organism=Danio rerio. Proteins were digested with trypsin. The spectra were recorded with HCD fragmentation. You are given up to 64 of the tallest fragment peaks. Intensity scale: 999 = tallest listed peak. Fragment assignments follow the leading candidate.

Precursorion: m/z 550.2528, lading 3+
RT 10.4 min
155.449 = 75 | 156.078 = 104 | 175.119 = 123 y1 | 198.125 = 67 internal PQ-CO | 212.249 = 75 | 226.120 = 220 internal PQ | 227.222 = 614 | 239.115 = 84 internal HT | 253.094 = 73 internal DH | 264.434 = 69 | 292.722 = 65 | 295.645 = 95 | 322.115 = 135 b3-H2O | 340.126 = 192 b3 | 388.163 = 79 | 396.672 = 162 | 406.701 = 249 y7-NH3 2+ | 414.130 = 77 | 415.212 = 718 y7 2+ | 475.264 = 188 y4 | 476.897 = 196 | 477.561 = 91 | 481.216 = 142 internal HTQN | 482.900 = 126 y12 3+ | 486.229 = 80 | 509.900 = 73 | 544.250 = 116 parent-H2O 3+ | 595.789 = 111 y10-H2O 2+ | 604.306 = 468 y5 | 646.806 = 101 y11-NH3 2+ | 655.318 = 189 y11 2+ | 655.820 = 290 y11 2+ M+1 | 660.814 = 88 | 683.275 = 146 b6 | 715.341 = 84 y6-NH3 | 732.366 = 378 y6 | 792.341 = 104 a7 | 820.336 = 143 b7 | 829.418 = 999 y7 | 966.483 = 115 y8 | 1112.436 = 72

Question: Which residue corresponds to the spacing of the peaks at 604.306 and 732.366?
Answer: Subtraction gives 128.060, which matches the residue mass of glutamine (Q) (128.059).

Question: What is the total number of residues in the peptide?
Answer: 14 residues.

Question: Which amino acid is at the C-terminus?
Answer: R (arginine).

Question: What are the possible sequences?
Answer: SDHTQNHPQENVSR [0.99]